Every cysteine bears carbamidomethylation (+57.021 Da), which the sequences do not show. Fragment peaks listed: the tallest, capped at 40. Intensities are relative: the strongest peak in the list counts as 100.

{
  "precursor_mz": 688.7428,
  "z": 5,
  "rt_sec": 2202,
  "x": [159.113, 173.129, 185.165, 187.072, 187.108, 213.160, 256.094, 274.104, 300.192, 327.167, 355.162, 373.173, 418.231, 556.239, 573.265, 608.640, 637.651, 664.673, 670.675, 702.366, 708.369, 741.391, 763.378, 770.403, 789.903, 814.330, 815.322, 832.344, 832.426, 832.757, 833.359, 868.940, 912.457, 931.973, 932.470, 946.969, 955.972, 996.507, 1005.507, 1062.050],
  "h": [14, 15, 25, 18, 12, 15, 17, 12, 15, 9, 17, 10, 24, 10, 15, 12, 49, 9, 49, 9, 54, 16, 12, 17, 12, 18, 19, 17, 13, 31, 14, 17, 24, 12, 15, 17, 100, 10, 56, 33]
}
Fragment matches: 418.231 is y4, 789.903 is y14++, 868.940 is y16++, 912.457 is y17++, 608.640 is y17+++, 955.972 is y18++, 637.651 is y18+++, 1005.507 is y19++, 670.675 is y19+++, 1062.050 is y20++, 708.369 is y20+++, 741.391 is y21+++, 770.403 is y22+++, 832.426 is y24+++, 573.265 is b6, 832.344 is b9, 946.969 is y18-H2O++, 996.507 is y19-H2O++, 556.239 is b6-NH3, 814.330 is b9-H2O, 815.322 is b9-NH3, 159.113 is int(SV-CO), 185.165 is int(VL-CO), 187.072 is int(GE), 187.108 is int(SV), 213.160 is int(VL), 256.094 is int(GES-H2O), 274.104 is int(GES), 300.192 is int(SVL), 373.173 is int(DSGI), 832.757 is y24+++ isotope
Interpretation: NSQSGVDSGIGESVLVSSGTHTVNSDRLHTPSSK (0.90)
Modifications: none; Error: +4.8 ppm; Explained intensity: 87%; Source protein: STE20-related kinase adapter protein beta (STRADB, Q9C0K7); Taxon: Homo sapiens; Observed mass: 3438.678 Da; Residues the ladder does not order: N1-V6, D7-G9, G11-E12, G19-T20, H21-T30, P31-K34

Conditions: The sample originates from Homo sapiens. The enzyme used for digestion was trypsin. The experiment used HCD for fragmentation.